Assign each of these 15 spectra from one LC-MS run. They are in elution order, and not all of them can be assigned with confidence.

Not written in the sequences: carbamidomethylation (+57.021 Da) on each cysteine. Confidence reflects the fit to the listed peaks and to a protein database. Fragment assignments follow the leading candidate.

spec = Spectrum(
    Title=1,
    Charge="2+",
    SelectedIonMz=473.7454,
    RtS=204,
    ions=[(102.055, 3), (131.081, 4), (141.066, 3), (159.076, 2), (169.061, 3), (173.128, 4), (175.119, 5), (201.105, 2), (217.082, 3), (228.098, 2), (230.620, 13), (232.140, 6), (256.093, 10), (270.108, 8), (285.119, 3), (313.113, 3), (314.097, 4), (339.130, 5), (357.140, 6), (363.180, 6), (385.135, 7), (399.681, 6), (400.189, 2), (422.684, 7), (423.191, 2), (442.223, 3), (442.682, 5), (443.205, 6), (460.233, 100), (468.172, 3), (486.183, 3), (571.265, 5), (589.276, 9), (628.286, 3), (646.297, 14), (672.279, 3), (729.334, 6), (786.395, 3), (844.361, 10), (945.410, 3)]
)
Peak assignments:
mz,ion
102.055,E immonium
131.081,int SA-CO
141.066,int SA-H2O
159.076,int SA
173.128,a2
217.082,int ES
230.620,y4²⁺
363.180,y3
442.223,y4-H2O
443.205,y4-NH3
460.233,y4
729.334,y7-NH3
Peptide candidates:
1. LSAQSPESK: tentative

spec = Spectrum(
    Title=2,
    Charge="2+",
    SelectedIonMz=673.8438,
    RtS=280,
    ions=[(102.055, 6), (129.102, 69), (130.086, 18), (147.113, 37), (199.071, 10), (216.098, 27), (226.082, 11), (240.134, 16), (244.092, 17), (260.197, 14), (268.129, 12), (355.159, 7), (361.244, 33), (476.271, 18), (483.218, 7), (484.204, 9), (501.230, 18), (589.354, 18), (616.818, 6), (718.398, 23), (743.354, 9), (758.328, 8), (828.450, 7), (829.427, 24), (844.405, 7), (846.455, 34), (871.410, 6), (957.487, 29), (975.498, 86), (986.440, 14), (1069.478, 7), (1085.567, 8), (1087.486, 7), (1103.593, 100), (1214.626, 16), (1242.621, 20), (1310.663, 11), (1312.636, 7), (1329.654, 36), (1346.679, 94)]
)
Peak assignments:
mz,ion
102.055,E immonium
129.102,y1-H2O
130.086,y1-NH3
147.113,y1
216.098,a2
226.082,b2-H2O
244.092,b2
260.197,y2
355.159,b3-NH3
361.244,y3
476.271,y4
483.218,b4-H2O
484.204,b4-NH3
501.230,b4
589.354,y5
616.818,y10²⁺
718.398,y6
758.328,b6
828.450,y7-H2O
829.427,y7-NH3
846.455,y7
871.410,b7
957.487,y8-H2O
975.498,y8
986.440,b8
1069.478,b9-H2O
1087.486,b9
1103.593,y9
1214.626,y10-H2O
1346.679,precursor
Peptide candidates:
1. NEKEQELDTLK: firm

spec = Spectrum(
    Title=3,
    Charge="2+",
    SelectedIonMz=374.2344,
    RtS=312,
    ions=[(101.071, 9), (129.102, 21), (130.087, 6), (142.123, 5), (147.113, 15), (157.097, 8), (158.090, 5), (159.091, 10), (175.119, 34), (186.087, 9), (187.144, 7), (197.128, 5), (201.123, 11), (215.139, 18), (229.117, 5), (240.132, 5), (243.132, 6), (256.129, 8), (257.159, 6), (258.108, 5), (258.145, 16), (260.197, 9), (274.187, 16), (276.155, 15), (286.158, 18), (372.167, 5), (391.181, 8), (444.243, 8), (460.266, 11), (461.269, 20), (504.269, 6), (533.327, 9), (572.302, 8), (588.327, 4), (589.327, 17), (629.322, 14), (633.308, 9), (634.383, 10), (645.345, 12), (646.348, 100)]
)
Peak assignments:
mz,ion
129.102,y1-H2O
130.087,y1-NH3
147.113,y1
187.144,a2
197.128,b2-H2O
215.139,b2
260.197,y2
533.327,y5
634.383,y6
Peptide candidates:
1. LTSSVLK: good

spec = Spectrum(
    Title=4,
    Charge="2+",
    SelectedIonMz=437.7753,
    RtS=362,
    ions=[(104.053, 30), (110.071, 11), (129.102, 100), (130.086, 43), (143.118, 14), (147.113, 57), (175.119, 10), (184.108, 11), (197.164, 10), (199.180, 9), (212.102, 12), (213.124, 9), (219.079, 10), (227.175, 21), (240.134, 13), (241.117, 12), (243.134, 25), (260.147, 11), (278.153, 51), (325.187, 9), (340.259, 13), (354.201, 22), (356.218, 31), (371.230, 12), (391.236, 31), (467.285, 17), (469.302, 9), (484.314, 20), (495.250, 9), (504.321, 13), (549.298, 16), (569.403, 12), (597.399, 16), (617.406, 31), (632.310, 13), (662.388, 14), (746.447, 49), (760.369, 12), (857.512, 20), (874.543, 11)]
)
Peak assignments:
mz,ion
104.053,M immonium
129.102,y1-H2O
130.086,y1-NH3
147.113,y1
199.180,int LI-CO
227.175,int LI
240.134,b2-H2O
241.117,b2-NH3
243.134,int EL
278.153,y2
340.259,int LIL
354.201,b3-NH3
356.218,int ELI
371.230,b3
391.236,y3
467.285,b4-NH3
469.302,int ELIL
484.314,b4
504.321,y4
569.403,a5
597.399,b5
617.406,y5
746.447,y6
874.543,precursor
Peptide candidates:
1. KELILMK: firm

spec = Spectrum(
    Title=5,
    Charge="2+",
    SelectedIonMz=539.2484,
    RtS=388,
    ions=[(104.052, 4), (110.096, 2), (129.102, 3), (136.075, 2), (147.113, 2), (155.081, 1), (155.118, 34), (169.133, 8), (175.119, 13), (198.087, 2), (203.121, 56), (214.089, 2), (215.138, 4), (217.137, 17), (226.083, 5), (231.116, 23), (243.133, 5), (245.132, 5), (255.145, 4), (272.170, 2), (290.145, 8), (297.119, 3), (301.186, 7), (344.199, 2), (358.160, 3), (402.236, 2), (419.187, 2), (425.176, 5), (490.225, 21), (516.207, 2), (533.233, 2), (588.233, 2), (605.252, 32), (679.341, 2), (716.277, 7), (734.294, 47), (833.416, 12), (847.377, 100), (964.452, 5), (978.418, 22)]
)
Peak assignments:
mz,ion
104.052,M immonium
175.119,y1
203.121,a2
215.138,int LE-CO
217.137,int ML-CO
231.116,b2
243.133,int LE
245.132,int ML
290.145,y2
344.199,b3
358.160,int LED
419.187,y3
490.225,y4
605.252,y5
716.277,y6-H2O
734.294,y6
847.377,y7
978.418,y8
Peptide candidates:
1. VMLEDAEDR: firm

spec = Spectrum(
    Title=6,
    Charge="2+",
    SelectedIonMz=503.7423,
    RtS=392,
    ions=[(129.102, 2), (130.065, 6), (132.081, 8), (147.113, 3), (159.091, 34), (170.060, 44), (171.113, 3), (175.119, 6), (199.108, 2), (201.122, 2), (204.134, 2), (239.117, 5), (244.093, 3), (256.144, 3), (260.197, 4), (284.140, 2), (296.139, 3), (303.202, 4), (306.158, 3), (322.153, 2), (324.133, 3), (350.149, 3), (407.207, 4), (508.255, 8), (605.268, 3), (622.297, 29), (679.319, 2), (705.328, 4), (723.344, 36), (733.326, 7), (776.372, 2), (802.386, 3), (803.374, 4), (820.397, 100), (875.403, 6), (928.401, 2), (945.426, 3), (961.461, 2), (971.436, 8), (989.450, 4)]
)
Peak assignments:
mz,ion
159.091,W immonium
171.113,int PT-CO
175.119,y1
199.108,int PT
256.144,a2
284.140,b2
306.158,y2
407.207,y3
508.255,y4
605.268,y5-NH3
622.297,y5
705.328,y6-H2O
723.344,y6
802.386,y7-H2O
803.374,y7-NH3
820.397,y7
Peptide candidates:
1. WPTNTTMR: firm

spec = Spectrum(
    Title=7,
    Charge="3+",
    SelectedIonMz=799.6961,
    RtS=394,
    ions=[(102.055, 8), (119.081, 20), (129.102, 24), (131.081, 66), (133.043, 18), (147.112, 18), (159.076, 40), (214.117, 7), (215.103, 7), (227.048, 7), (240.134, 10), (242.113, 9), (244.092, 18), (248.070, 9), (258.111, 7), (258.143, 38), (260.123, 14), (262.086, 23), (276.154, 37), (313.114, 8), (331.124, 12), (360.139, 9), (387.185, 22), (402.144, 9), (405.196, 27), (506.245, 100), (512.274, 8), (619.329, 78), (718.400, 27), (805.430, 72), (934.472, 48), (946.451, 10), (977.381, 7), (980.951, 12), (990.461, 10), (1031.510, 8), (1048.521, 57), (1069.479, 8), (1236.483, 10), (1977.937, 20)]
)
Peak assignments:
mz,ion
102.055,E immonium
129.102,y1-H2O
131.081,a2
133.043,C(cam) immonium
147.112,y1
159.076,b2
242.113,b3-H2O
244.092,int NE
248.070,int CS
258.143,y2-H2O
260.123,b3
262.086,int TC
276.154,y2
313.114,int SNE-H2O
331.124,int SNE
360.139,int TEE
387.185,y3-H2O
402.144,b4-H2O
405.196,y3
506.245,y4
619.329,y5
718.400,y6
805.430,y7
934.472,y8
980.951,y17-NH3²⁺
1048.521,y9
1069.479,y18²⁺
1236.483,b11
1977.937,y17
Peptide candidates:
1. SATCSNEEKDNLNESVITEEK: firm

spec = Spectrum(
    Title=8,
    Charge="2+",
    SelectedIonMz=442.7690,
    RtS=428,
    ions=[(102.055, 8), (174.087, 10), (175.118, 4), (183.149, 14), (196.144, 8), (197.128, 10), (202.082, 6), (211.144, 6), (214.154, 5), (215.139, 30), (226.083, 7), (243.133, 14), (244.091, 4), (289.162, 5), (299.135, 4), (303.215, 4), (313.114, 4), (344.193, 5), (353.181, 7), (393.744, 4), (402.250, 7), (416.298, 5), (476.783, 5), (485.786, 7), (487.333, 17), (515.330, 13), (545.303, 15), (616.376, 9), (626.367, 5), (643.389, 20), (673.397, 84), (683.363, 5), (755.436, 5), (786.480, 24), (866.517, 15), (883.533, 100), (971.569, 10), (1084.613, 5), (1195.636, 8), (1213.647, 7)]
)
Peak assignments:
mz,ion
175.118,y1
214.154,a2
353.181,b3-NH3
402.250,y3
515.330,y4
626.367,y5-NH3
643.389,y5
Peptide candidates:
1. QLQIQVR: tentative
2. QIQLINR: tentative

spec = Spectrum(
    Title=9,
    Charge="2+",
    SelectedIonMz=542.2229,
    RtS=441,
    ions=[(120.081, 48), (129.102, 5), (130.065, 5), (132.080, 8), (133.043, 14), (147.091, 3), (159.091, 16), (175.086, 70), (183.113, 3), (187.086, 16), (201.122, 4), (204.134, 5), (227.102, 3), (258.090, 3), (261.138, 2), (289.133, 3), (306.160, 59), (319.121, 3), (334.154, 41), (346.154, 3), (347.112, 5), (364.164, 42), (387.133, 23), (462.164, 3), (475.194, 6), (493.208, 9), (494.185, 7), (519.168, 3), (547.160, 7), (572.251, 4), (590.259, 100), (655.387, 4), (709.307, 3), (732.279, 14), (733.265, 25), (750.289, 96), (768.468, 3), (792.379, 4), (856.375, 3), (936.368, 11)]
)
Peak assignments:
mz,ion
120.081,F immonium
129.102,y1-H2O
133.043,C(cam) immonium
159.091,W immonium
204.134,y2
227.102,int PE
258.090,int CP
306.160,a2
334.154,b2
346.154,y3-H2O
364.164,y3
387.133,int CPE
475.194,y4-H2O
493.208,y4
494.185,b3
547.160,int CPEC
572.251,y5-H2O
590.259,y5
732.279,y6-H2O
733.265,y6-NH3
750.289,y6
936.368,y7
Peptide candidates:
1. FWCPECGK: firm

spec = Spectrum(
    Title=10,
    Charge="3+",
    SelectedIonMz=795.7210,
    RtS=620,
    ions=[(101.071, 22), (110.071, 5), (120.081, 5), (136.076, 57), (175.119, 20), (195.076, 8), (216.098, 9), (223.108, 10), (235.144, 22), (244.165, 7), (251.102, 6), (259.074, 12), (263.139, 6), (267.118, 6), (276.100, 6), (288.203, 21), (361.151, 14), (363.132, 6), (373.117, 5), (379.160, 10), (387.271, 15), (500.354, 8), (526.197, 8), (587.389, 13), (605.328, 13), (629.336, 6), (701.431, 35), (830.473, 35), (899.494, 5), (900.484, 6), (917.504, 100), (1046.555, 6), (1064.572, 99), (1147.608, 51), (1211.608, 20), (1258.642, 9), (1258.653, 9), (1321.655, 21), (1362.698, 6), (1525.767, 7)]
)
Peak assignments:
mz,ion
101.071,Q immonium
110.071,H immonium
136.076,Y immonium
235.144,a2
244.165,y2
263.139,b2
605.328,y5
Peptide candidates:
1. YVDSIDICHQVLEAHPTYPK: tentative

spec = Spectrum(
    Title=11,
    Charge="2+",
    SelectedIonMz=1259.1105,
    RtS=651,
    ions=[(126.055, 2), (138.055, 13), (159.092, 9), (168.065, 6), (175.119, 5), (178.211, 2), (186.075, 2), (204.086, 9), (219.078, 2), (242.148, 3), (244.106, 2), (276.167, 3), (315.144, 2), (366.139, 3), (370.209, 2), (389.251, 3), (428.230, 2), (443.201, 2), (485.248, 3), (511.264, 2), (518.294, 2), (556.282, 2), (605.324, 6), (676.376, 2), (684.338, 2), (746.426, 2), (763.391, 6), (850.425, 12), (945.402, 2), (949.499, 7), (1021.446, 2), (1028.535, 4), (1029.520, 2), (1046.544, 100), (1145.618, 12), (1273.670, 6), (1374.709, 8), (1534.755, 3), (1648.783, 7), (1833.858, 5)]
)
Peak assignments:
mz,ion
159.092,W immonium
175.119,y1
242.148,b3
244.106,int WG
276.167,y2
315.144,int WGA
389.251,y3
428.230,b4
443.201,int WGAQ
485.248,b5
518.294,y4
556.282,b6
605.324,y5
684.338,b7
763.391,y7
850.425,y8
949.499,y9
1028.535,y10-H2O
1029.520,y10-NH3
1046.544,y10
1145.618,y11
1273.670,y12
1374.709,y13
1534.755,y14
1648.783,y15
1833.858,y17
Peptide candidates:
1. AAVWGAQGQNCTQVPVSSASELTR: firm

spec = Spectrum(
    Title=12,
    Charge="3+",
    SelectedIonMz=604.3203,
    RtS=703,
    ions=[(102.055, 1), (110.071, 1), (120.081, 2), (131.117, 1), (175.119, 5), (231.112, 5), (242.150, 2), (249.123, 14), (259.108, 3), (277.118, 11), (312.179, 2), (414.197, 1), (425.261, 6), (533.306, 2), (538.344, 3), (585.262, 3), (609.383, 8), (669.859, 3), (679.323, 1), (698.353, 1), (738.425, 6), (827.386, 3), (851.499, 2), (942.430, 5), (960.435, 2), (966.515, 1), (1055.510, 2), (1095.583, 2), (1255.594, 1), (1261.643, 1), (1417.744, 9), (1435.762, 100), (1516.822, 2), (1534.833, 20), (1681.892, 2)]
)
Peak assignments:
mz,ion
102.055,a1
110.071,H immonium
120.081,F immonium
175.119,y1
249.123,a2
259.108,b2-H2O
277.118,b2
312.179,y2
425.261,y3
538.344,y4
585.262,int PSRDE
609.383,y5
669.859,y11²⁺
698.353,b6-H2O
738.425,y6
851.499,y7
942.430,b8-H2O
960.435,b8
1055.510,b9-H2O
1095.583,y9
1255.594,b11-H2O
1417.744,y12-H2O
1435.762,y12
1516.822,y13-H2O
1534.833,y13
1681.892,y14
Peptide candidates:
1. EFVPSRDEIEALIHR: firm

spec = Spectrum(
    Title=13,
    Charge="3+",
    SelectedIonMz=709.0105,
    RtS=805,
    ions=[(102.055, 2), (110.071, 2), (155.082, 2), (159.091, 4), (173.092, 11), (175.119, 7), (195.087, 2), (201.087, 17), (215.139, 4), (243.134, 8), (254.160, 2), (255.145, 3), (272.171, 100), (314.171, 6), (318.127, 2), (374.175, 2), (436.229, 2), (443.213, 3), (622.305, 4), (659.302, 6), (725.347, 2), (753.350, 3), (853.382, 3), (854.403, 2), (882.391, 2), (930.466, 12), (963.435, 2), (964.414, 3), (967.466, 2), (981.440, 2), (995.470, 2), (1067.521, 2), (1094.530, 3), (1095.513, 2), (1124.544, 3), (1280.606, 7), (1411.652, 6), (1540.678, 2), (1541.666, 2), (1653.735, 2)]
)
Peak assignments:
mz,ion
102.055,E immonium
110.071,H immonium
159.091,W immonium
173.092,a2
175.119,y1
195.087,int GH
201.087,b2
215.139,int EL-CO
243.134,int EL
254.160,y2-H2O
255.145,y2-NH3
272.171,y2
314.171,b3
318.127,int MW
374.175,int LEM
436.229,int LQGH
443.213,b4
659.302,int PEFAVD
930.466,y8
1067.521,y9
1124.544,y10
Peptide candidates:
1. AELEMWLQGHPEFAVDPR: good

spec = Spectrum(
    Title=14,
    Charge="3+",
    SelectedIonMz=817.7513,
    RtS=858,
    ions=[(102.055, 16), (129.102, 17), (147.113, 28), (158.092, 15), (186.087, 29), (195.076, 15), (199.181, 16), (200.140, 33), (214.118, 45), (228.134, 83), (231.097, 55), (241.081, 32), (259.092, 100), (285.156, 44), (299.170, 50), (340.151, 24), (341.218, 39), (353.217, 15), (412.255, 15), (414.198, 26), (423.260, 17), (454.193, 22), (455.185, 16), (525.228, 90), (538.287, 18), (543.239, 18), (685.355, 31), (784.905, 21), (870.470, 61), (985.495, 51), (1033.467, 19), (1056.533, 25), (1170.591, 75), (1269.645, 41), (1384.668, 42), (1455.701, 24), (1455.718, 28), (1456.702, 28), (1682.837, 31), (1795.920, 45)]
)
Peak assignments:
mz,ion
102.055,a1
129.102,y1-H2O
147.113,y1
158.092,int NA-CO
186.087,int NA
200.140,int IN-CO
214.118,int VN
228.134,int IN
231.097,a2
241.081,b2-H2O
259.092,b2
285.156,int VNA
299.170,int NAI
340.151,b3-H2O
341.218,int IIN
412.255,int NAII
414.198,int EVNA
423.260,y3
454.193,b4-H2O
525.228,b5-H2O
538.287,y4
543.239,b5
685.355,y5
784.905,y14²⁺
870.470,y7
985.495,y8
1056.533,y9
1269.645,y11
1384.668,y12
1455.718,y13
1682.837,y15
1795.920,y16
Peptide candidates:
1. EEVNAIINLADVNADGKFDYIK: firm

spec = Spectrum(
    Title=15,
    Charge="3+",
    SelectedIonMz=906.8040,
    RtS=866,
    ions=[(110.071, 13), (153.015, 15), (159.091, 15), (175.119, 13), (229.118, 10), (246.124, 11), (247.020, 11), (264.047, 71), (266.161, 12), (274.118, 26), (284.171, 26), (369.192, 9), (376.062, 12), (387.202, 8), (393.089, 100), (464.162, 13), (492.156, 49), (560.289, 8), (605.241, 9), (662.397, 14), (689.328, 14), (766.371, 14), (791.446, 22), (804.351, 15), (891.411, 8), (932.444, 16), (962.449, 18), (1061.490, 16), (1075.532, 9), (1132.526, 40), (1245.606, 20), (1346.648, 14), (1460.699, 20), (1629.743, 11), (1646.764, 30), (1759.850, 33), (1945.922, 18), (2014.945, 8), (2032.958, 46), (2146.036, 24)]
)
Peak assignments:
mz,ion
110.071,H immonium
175.119,y1
891.411,y9
962.449,y10
1075.532,y11
Peptide candidates:
1. AHGAPINSLLLVDENVLATGDDTGGIR: tentative

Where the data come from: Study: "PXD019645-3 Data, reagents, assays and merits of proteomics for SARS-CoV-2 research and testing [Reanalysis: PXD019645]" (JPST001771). Sample conditions: material: cells. Digestion of the proteins employed trypsin. Analysis was carried out on Orbitrap Fusion Lumos.